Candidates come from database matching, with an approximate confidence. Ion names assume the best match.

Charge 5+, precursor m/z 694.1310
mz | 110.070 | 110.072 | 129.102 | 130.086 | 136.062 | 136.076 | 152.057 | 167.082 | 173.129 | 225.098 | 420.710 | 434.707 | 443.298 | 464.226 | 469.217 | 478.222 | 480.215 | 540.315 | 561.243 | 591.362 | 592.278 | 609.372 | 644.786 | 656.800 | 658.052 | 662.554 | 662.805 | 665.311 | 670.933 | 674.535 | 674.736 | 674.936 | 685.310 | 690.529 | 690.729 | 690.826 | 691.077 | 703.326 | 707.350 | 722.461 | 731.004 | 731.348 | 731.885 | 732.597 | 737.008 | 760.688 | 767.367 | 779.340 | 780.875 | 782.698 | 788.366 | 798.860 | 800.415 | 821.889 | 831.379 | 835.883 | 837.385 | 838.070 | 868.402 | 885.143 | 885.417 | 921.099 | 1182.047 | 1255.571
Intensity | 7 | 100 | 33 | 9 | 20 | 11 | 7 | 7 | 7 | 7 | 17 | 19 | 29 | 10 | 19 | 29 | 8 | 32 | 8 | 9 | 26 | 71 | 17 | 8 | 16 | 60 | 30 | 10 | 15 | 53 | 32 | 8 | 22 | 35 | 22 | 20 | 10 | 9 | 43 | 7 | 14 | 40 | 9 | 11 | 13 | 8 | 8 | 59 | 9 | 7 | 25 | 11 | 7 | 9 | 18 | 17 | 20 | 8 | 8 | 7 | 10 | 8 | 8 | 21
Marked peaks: immonium H at 110.072 | y1-H2O at 129.102 | y1-NH3 at 130.086 | internal HS at 225.098 | b7 2+ at 434.707 | y4 at 443.298 | b8-H2O 2+ at 469.217 | b8 2+ at 478.222 | internal PS(ph)PAK at 561.243 | b10 2+ at 592.278 | y6-H3PO4 at 609.372 | b11 2+ at 656.800 | b18 3+ at 665.311 | parent-H3PO4 5+ at 674.535 | parent-H3PO4 5+ isotope at 674.736 | parent-H3PO4 5+ 2nd isotope at 674.936 | b12 2+ at 685.310 | parent-H2O 5+ at 690.529 | parent-NH3 5+ at 690.729 | b19 3+ at 703.326 | y6 at 707.350 | y7-H3PO4 at 722.461 | b6 at 731.348 | y14-H3PO4 2+ at 731.885 | b20 3+ at 737.008 | b21 3+ at 760.688 | b14 2+ at 779.340 | y14 2+ at 780.875 | y15-H3PO4 2+ at 800.415 | b15 2+ at 835.883 | b23 3+ at 837.385 | y23 3+ at 838.070 | b7 at 868.402 | b16 2+ at 885.417 | b22-H2O 2+ at 1182.047 | b23 2+ at 1255.571
Candidate peptides:
1. RPFTNDHSLDEGMGLVHSNTATEHIPS(ph)PAKK (very strong)
Chemical formula: C145H229N44O51PS | Monoisotopic mass: 3465.6137 Da | From protein: Hydroxymethylglutaryl-CoA synthase, cytoplasmic (Hmgcs1, Q8JZK9) | Species: Mus musculus | Residues whose order the peaks leave open: R1-D6, L9-D10, M13-G14, T22-E23, H24-I25, P26-S27, P28-K31

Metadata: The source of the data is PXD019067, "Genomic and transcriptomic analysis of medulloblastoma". Source species: Mus musculus. The study asks how loss of the nuclear-envelope phosphatase CTDNEP1 drives MYC-amplified medulloblastoma. Label-free phosphoproteomics compared primary cerebellar neural progenitor cells from Ctdnep1 conditional knockout mice with control mice to find candidate CTDNEP1 substrates. Conditions of this sample: material: cerebellar neural progenitor cells (primary culture); extract: phosphopeptides. Proteins were proteolysed with trypsin. These spectra were measured on LTQ Orbitrap Elite.